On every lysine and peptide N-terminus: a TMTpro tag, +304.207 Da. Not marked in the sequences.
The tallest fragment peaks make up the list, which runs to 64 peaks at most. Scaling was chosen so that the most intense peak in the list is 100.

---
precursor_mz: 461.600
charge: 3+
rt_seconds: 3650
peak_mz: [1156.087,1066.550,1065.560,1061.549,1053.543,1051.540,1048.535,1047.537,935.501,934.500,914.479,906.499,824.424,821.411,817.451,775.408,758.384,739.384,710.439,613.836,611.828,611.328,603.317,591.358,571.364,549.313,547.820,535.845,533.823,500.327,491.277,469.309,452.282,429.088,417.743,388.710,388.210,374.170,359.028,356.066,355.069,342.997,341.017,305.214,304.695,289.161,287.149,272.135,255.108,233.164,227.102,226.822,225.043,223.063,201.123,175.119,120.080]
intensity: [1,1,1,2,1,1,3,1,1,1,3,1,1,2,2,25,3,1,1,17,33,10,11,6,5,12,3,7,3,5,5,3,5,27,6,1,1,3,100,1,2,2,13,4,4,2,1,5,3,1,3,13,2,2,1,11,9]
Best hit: FRPEFLNR 50%; or FRPEFINR 50%
Leucine and isoleucine cannot be told apart here.
Peak assignments, taking the likeliest candidate:
120.080  Imm-F
175.119  y1
272.135  y2-NH3
289.161  y2
304.695  b2++
305.214  cleaved tag
374.170  internal-PEF
388.210  y6++
388.710  y6++ isotope
417.743  b4++
452.282  b1
491.277  b5++
547.820  b6++
549.313  y4
591.358  b2-NH3
758.384  y6-NH3
775.408  y6
817.451  b4-NH3
914.479  y7-NH3

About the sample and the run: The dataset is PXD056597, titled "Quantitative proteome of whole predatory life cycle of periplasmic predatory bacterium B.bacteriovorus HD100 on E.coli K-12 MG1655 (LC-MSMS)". In terms of species, the sample is from Bdellovibrio bacteriovorus HD100. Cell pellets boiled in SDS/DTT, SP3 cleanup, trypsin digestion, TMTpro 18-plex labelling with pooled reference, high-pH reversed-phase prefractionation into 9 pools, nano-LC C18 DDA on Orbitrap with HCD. Conditions of this sample: strain: HD100 and K-12 MG1655; material: cell pellet; genotype: wild type; medium: Ca/HEPES buffer. Protease for the digest: trypsin. MS/MS acquired on Orbitrap Fusion Lumos.